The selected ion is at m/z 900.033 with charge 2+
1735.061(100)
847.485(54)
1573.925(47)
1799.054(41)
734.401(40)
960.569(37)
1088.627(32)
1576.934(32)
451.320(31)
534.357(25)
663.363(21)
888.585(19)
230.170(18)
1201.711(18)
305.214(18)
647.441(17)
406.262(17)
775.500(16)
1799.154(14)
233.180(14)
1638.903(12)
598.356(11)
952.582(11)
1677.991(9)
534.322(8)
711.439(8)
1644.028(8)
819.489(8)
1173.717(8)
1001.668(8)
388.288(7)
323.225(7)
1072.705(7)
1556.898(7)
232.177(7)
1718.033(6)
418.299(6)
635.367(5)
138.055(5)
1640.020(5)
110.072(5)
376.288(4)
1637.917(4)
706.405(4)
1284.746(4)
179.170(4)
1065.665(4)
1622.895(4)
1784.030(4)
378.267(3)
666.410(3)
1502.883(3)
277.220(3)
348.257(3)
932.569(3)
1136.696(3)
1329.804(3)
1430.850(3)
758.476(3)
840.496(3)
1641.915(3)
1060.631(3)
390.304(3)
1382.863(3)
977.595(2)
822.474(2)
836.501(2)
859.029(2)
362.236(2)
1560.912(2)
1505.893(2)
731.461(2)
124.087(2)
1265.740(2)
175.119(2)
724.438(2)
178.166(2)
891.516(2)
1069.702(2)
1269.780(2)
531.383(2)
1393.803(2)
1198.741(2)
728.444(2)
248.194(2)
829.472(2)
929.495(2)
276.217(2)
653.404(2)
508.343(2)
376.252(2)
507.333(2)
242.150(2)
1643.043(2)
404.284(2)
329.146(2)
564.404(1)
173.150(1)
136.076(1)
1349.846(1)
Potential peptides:
#1 (+304.21)-TQEAIIQIM(+15.99)K(+304.21) (confidence 0.99)
Modifications: a TMTpro tag on the N-terminus, oxidation on M9 and a TMTpro tag on K10
Chemical formula: C67[13C]14H141N15[15N]4O23S
Explained intensity: 55%
Cleavages seen: 9 of 9
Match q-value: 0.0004
Protein: Cullin-5 (CUL5, A0A9F5J352)
Precursor neutral mass: 1798.051 Da
Peaks accounted for:
- y1, 451.320
- y2, 598.356
- y3, 711.439
- y5, 952.582
- y6, 1065.665
- y7, 1136.696
- y8, 1265.740
- y9, 1393.803
- b1, 406.262
- b2, 534.322
- b3, 663.363
- b4, 734.401
- b5, 847.485
- b6, 960.569
- b7, 1088.627
- b8, 1201.711
- y2-CH4SO, 534.357
- y3-CH4SO, 647.441
- y4-CH4SO, 775.500
- y4-NH3, 822.474
- y5-CH4SO, 888.585
- y6-CH4SO, 1001.668
- y7-CH4SO, 1072.705
- y9-CH4SO, 1329.804
- b5-H2O, 829.472
- b9-CH4SO, 1284.746
- a1, 378.267
- a3, 635.367
- a4, 706.405
- a5, 819.489
- a6, 932.569
- a7, 1060.631
- a8, 1173.717
- parent-NH3(2+), 891.516
- parent, 1799.054
- QEA internal, 329.146
- intact tag, 305.214

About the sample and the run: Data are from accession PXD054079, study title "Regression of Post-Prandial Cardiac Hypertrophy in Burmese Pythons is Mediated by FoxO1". Sample species: Python bivittatus. Conditions of this sample: material: heart ventricle tissue; mixed: pooled feeding timepoints (TMT multiplex). Proteolysis: trypsin. The measurements were made on Q Exactive HF-X. The peak lists were processed by MaxQuant, which moves fragments of known charge to their 1+ m/z.